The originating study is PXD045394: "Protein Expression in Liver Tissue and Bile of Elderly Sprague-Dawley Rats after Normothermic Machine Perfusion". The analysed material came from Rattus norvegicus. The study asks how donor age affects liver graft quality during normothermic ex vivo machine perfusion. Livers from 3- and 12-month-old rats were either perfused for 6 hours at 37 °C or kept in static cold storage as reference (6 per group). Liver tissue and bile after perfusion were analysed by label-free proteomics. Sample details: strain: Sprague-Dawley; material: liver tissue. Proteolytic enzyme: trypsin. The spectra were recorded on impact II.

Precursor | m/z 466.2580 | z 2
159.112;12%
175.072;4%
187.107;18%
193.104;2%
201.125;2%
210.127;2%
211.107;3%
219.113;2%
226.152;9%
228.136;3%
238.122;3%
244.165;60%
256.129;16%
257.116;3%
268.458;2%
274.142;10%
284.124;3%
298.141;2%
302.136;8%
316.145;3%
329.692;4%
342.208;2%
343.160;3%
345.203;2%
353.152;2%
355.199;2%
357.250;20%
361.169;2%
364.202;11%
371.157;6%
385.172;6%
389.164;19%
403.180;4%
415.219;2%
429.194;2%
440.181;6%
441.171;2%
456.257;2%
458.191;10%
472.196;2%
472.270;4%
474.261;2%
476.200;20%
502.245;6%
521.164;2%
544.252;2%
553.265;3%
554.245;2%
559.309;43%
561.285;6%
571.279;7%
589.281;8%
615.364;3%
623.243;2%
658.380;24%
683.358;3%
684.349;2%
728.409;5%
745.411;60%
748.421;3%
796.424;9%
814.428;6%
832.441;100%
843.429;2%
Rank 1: VSSVSDLPK - 0.99
Modifications: none; Calculated monoisotopic mass: 930.5022 Da; Matched intensity: 72%; Backbone bonds with an ion: 7 of 8; Protein match: Hydroxymethylglutaryl-CoA synthase, mitochondrial (Hmgcs2, P22791); Cleavage: one end was not made by the enzyme; Order not fixed by the main ion series: P8-K9
Identified fragments:
a2: 159.112
internal SS: 175.072
b2: 187.107
y2: 244.165
b3-H2O: 256.129
b3: 274.142
internal VSD-H2O: 284.124
internal VSD: 302.136
y6++: 329.692
b4-H2O: 355.199
y3: 357.250
internal SSVS: 361.169
y7-H2O++: 364.202
internal SVSD: 389.164
internal VSDL: 415.219
y4: 472.270
y5: 559.309
y6: 658.380
y7: 745.411
y8-H2O: 814.428
y8: 832.441